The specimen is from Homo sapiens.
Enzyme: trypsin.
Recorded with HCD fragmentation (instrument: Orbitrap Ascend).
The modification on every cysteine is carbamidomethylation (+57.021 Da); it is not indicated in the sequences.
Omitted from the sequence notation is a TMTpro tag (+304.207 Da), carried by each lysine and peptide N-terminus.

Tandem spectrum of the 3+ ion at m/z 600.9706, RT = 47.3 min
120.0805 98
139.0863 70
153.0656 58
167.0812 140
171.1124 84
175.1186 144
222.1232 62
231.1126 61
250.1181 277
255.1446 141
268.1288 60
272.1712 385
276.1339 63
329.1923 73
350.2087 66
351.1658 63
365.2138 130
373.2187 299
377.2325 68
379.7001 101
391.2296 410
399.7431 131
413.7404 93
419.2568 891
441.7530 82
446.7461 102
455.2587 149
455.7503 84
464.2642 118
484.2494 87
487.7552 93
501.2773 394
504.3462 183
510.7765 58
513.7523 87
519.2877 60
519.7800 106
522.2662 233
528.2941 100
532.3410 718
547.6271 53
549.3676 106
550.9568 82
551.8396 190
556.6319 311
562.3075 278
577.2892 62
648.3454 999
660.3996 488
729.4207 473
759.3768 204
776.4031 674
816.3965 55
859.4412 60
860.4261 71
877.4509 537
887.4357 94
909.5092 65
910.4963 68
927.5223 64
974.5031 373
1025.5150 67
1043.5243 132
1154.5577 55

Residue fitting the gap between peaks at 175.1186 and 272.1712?
Spacing 97.0526 -> proline (P), residue mass 97.0528.

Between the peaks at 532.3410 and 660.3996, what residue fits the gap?
The separation is 128.0586, consistent with glutamine (Q) at residue mass 128.0586.

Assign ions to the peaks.
y1 = 175.1186, y2 = 272.1712, y3 = 373.2187, y4 = 501.2773, y5 = 648.3454, y6 = 776.4031, y7 = 877.4509, y8 = 974.5031, y8²⁺ = 487.7552, b1 = 419.2568, b2 = 532.3410, b3 = 660.3996, y2-NH3 = 255.1446, y4-NH3 = 484.2494, y6-NH3 = 759.3768, y6-H2O²⁺ = 379.7001, y7-H2O = 859.4412, y7-NH3 = 860.4261, y9-H3PO4 = 1043.5243, y9-H3PO4²⁺ = 522.2662, b4-H3PO4 = 729.4207, b6-H3PO4 = 927.5223, a2 = 504.3462, internal QF = 276.1339, Imm-F = 120.0805

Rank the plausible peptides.
NLQS[Phospho]PTQFQTPR
Assignment confidence: confident